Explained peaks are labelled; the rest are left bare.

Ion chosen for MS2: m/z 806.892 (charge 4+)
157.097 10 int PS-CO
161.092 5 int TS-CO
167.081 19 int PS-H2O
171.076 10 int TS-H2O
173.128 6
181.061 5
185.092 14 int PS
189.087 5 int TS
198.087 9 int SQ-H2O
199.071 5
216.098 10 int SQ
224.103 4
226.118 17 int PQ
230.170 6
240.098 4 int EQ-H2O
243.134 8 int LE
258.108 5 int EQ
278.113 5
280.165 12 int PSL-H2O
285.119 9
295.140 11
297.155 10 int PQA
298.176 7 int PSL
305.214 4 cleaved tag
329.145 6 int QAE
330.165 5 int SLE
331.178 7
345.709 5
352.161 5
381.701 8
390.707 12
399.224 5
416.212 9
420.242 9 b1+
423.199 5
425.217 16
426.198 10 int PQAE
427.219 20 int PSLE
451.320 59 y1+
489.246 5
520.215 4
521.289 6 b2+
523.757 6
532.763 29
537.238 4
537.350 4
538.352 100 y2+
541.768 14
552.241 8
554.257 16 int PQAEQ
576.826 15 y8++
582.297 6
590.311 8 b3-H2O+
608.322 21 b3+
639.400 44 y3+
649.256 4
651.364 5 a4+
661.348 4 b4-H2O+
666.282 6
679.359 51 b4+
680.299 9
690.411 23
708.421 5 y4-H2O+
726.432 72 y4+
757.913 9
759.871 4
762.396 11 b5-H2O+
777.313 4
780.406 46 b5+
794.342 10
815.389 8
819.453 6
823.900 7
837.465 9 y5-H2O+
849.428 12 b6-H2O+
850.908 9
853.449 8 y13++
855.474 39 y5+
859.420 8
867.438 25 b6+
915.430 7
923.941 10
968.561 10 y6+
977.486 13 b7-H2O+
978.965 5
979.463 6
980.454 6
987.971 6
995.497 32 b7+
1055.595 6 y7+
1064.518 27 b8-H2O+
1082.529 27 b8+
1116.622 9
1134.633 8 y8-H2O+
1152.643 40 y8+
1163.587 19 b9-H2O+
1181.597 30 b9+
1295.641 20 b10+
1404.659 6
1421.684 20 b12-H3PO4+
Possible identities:
#1 [TMTpro]-DTSATSQSVNGS[Phospho]PQAEQPSLESTSK[TMTpro] - 0.99
Modifications: a TMTpro tag on the N-terminus, phosphorylation on S12 and a TMTpro tag on K25; Molecular formula: C117[13C]14H217N32[15N]4O55P; Bonds covered: 19 of 24; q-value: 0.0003; Source protein: Zinc finger C3HC-type protein 1 (ZC3HC1, Q86WB0); Protein's organism: Homo sapiens; Neutral mass: 3223.539 Da

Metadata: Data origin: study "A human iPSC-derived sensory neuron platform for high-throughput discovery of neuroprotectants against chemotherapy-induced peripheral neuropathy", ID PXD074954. The sample originates from Homo sapiens. The study builds a human iPSC-derived sensory neuron model of paclitaxel-induced axon degeneration and screens kinase inhibitors for neuroprotection, identifying STE20 kinases (MAP4K4, MINK1, TNIK) as targets. This dataset holds the 24 high-pH reversed-phase fractions of one TMTpro 18plex phosphoproteome multiplex, in which the compared conditions are mixed within each run. The sample: run type: fraction series; extract: Fe-NTA phosphopeptide enrichment; fraction: 9. The proteins had been digested by trypsin. How were the spectra acquired? On Orbitrap Ascend, using HCD.